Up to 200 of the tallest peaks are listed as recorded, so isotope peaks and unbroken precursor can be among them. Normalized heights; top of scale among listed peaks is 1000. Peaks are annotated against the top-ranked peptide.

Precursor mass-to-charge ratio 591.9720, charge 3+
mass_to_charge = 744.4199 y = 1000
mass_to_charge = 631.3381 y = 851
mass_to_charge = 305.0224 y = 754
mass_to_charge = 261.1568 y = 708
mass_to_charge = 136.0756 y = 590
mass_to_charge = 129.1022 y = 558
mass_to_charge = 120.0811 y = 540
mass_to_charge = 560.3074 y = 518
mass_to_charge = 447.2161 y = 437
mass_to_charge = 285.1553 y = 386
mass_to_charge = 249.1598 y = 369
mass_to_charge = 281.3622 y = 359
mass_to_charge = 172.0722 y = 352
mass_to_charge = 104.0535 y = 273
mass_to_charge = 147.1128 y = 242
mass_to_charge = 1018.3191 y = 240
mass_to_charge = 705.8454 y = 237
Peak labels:
immonium M	104.0535
y1-H2O	129.1022
y1	147.1128
y2	261.1568
y4	447.2161
y5	560.3074
y6	631.3381
y7	744.4199
Candidate sequences:
  ITEMDAANAIIALGENK (highly likely)
Calculated monoisotopic mass: 1772.8978 Da
Mass error: -2.1 ppm
Explained intensity: 55%
Cleavages seen: 6 of 16
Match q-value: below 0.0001
From protein: ATP-dependent RecD2 DNA helicase (recD2, O34481)
Location: 272-288
Precursor neutral mass: 1772.894 Da
Order not shown by the fragments: I1-I10, G14-E15

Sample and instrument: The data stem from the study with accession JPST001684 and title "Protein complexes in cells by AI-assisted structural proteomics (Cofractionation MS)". The sample originates from Bacillus subtilis subsp. subtilis str. 168. Proteins were subjected to digestion with trypsin. Mass spectrometer used: Q Exactive.